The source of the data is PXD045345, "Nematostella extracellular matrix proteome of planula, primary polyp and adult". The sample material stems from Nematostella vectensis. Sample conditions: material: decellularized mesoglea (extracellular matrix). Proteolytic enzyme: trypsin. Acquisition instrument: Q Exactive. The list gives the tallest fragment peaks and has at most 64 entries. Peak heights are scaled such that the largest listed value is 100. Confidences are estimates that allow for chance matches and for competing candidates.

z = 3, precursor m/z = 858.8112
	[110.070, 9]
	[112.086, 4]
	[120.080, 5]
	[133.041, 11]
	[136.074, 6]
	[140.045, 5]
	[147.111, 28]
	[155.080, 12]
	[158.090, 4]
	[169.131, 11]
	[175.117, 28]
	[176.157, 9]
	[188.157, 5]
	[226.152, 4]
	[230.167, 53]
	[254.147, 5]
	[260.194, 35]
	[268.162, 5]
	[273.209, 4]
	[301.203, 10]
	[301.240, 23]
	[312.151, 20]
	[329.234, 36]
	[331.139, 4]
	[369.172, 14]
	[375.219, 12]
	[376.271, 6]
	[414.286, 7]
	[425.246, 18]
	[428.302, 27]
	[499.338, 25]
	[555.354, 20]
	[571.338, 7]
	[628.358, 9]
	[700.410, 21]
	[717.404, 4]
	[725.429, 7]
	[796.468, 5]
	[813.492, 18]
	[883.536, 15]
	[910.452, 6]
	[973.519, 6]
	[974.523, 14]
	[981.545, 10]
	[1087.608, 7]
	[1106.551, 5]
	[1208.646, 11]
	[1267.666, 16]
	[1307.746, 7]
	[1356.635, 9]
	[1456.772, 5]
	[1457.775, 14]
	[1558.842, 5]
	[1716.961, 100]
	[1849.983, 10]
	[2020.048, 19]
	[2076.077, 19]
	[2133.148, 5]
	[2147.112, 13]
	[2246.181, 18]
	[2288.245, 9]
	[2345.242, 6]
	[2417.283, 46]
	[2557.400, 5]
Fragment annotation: 112.09 is R-NH3 immonium, 133.04 is C(cam) immonium, 158.09 is y1-NH3, 175.12 is y1, 230.17 is cleaved tag, 268.16 is VAP internal, 301.24 is a1, 329.23 is b1, 369.17 is APEA internal, 425.25 is y4-NH3, 428.30 is b2, 499.34 is b3, 555.35 is y5, 725.43 is b5, 796.47 is b6, 981.55 is b8, 1267.67 is y12, 1307.75 is b11, 1849.98 is y18, 2020.05 is b18, 2076.08 is y20, 2133.15 is b19, 2147.11 is y21, 2246.18 is y22
Potential peptides:
1. (tmt)-VVAPEANAIGRPC(cam)GVGLEIPGLR | 90%
Modifications: a TMT 6/10/11-plex tag on the N-terminus and carbamidomethylation on C13 | Formula: C110[13C]4H193N32[15N]O32S | Mass error: -7.6 ppm | Explained intensity: 43% | Bonds covered: 10 of 22 | Precursor neutral mass: 2573.412 Da